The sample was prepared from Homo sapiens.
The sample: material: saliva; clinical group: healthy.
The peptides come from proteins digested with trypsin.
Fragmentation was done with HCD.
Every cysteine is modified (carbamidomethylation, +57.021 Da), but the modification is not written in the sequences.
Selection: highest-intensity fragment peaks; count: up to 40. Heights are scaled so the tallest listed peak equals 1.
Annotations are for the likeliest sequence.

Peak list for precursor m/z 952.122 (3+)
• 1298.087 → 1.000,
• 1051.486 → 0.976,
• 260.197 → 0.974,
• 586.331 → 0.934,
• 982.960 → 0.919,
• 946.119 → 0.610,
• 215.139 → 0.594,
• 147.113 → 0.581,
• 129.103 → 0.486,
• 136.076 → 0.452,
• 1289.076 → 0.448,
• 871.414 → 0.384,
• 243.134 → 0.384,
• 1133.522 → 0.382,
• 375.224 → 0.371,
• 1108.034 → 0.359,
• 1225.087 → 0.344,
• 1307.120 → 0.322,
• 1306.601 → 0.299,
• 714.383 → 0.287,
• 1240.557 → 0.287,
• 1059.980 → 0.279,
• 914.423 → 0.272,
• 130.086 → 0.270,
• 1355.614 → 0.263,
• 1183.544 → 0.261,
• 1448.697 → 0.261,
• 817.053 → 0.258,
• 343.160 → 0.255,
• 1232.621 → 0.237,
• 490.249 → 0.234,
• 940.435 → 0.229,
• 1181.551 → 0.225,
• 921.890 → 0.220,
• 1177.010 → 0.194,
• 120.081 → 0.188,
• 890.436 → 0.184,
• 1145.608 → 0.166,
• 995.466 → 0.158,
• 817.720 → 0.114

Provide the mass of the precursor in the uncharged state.
Multiplying (m/z − 1.00728) by 3 gives a neutral mass of 2853.344 Da.

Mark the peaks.
147.113: y1 +K
260.197: y2 +L
375.224: y3 +D
490.249: y4 +D
914.423: y15++
982.960: y16++ +H
1051.486: y17++ +H
1108.034: y18++ +L
1181.551: y19++ +F
1225.087: y20++ +S
817.053: y20+++
1306.601: y21++ +Y
871.414: y21+++
243.134: b2 +EL
890.436: b7
995.466: b16++
1059.980: b17++ +E
1133.522: b18++ +F
1240.557: b20++ +VD
1298.087: b21++ +D
129.103: y1-H2O
130.086: y1-NH3
1289.076: b21-H2O++
215.139: a2
946.119: precursor-H2O+++
120.081: Imm-F
136.076: Imm-Y

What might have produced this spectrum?
ELYSFLHHQNRYGSEQEFVDDLK - 0.99